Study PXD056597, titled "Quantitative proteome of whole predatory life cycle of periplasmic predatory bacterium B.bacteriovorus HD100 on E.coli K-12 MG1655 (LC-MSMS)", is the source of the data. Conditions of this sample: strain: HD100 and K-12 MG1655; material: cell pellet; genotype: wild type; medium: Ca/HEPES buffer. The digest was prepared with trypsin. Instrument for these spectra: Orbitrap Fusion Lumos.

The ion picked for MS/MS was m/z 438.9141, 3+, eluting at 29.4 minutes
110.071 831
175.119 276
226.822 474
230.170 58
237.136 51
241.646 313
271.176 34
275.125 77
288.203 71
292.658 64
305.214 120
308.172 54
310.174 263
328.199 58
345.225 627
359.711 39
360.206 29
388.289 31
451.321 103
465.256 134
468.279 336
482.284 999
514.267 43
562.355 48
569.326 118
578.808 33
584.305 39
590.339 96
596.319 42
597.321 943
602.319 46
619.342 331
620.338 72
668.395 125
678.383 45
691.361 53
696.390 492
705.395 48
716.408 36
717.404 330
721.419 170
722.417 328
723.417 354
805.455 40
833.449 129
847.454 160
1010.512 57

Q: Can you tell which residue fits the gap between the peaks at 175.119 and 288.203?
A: The match is leucine or isoleucine (L/I): gap 113.084, residue mass 113.084.

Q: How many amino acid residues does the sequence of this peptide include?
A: 8 amino acid residues.

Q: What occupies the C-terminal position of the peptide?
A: The residue is arginine (R).

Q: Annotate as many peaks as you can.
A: 110.071 [immonium H] | 175.119 [y1] | 237.136 [int VH] | 241.646 [y4 2+] | 271.176 [y2-NH3] | 275.125 [int HH] | 288.203 [y2] | 305.214 [tag ion] | 308.172 [int HGI] | 310.174 [y5 2+] | 328.199 [y3-NH3] | 345.225 [y3] | 359.711 [y6 2+] | 465.256 [y4-NH3] | 468.279 [b1] | 482.284 [y4] | 514.267 [b6 2+] | 569.326 [a2] | 597.321 [b2] | 602.319 [y5-NH3] | 619.342 [y5] | 668.395 [a3] | 678.383 [b3-H2O] | 696.390 [b3] | 805.455 [a4] | 833.449 [b4] | 847.454 [y7]

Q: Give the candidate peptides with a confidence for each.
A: [TMTpro]-YEVHHGIR (secure)

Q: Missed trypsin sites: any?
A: No missed cleavages.

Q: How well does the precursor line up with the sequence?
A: Compared with the calculated m/z (438.9128), the error amounts to +3.0 ppm.